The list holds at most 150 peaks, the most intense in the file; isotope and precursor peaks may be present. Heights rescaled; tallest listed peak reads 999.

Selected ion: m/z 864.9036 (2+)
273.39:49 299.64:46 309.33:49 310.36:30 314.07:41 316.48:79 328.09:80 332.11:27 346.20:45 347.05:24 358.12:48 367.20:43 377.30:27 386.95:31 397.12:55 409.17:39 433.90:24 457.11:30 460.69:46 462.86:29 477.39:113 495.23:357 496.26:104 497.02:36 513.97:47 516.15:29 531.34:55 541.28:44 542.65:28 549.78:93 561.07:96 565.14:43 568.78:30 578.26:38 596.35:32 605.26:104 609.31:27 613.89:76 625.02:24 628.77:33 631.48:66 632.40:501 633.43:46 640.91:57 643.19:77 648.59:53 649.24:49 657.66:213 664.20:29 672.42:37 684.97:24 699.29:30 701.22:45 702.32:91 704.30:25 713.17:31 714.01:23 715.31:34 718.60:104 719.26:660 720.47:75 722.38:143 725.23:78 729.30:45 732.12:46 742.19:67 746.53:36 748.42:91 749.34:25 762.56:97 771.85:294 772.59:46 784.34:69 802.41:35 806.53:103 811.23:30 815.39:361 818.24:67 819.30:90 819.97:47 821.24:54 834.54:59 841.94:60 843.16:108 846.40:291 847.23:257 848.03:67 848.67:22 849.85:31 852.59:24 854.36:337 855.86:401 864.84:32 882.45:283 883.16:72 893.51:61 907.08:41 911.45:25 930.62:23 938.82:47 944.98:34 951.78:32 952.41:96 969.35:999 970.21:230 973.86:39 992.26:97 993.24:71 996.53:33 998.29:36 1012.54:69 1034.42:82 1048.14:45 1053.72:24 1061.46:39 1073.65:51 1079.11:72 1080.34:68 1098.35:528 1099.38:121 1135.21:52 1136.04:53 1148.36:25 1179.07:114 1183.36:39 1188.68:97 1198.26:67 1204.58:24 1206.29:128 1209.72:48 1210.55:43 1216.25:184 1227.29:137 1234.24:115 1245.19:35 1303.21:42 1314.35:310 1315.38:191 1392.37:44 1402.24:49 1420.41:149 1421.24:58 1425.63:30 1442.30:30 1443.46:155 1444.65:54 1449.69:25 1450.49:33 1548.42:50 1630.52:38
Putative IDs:
  VSVESEESYSHWQR[+6.0201] [99%]
PTMs: a heavy SILAC label on R14 | Chemical formula: C68[13C]6H107N21O27 | Error: +4.6 ppm | Matched intensity: 53% | Protein: Sulfite oxidase, mitochondrial (Suox, Q8R086) | Species: Mus musculus
Ions assigned: 397.12 b4-H2O, 495.23 y3, 496.26 y3 iso1, 549.78 y8 2+, 605.26 y9-H2O 2+, 632.40 y4, 633.43 y4 iso1, 657.66 y10 2+, 701.22 y5-H2O, 719.26 y5, 722.38 y11 2+, 742.19 b7-H2O, 771.85 y12 2+, 815.39 y13 2+, 819.30 a8, 855.86 p-H2O 2+, 882.45 y6, 952.41 y7-NH3, 969.35 y7, 970.21 y7 iso1, 992.26 b9-H2O, 993.24 b9-H2O iso1, 1098.35 y8, 1099.38 y8 iso1, 1216.25 b11-H2O, 1227.29 y9, 1234.24 b11, 1314.35 y10, 1315.38 y10 iso1, 1420.41 b12, 1421.24 b12 iso1, 1443.46 y11, 1444.65 y11 iso1, 1548.42 b13

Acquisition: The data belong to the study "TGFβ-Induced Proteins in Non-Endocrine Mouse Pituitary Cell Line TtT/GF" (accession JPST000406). Species sampled: Mus musculus. Recorded for this sample: strain: TtT/GF; material: cultured cells; silac mix: vehicle (light) and SB431542 TGFβ receptor I inhibitor (heavy); fraction: fraction 5. Enzyme used for proteolysis: trypsin. These spectra were measured on LTQ Orbitrap. Fragment masses are of low resolution, good to about 0.5 m/z.